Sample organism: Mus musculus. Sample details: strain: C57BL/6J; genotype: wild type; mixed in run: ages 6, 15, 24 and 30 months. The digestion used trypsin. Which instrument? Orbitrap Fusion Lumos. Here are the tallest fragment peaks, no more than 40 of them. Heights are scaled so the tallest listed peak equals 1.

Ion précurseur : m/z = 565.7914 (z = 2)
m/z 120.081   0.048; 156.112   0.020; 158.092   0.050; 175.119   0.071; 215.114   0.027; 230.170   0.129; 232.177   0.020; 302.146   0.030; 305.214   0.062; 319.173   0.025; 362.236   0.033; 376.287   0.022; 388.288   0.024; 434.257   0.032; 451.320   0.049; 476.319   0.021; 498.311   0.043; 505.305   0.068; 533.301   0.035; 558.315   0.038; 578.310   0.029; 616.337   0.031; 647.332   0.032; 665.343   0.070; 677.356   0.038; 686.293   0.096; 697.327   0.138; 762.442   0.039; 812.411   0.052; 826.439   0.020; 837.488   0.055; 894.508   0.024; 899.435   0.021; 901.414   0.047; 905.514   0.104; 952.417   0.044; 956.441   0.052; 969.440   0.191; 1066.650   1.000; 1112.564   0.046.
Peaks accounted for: 697.33 [y7]; 175.12 [y1]; 665.34 [b4]; 305.21 [cleaved tag]; 812.41 [b5]; 158.09 [y1-17]; 120.08 [imm. F]; 434.26 [b1]; 647.33 [b4-18]; 302.15 [y3-17]; 578.31 [b3]; 215.11 [y2-17]; 319.17 [y3]; 899.44 [b6]
First choice: [+304.2071]-EGSSFSGR, probability 99%
Modified residues: a TMTpro tag on the N-terminus | Theoretical neutral mass: 1129.5688 Da | Precursor mass error: -0.5 ppm | Bond coverage: 6 of 7 | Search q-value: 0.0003 | Protein match: Adipocyte plasma membrane-associated protein (Apmap, Q9D7N9) | Protein positions: 29-36 | Organism: Mus musculus | Residues whose order the peaks leave open: G2-S3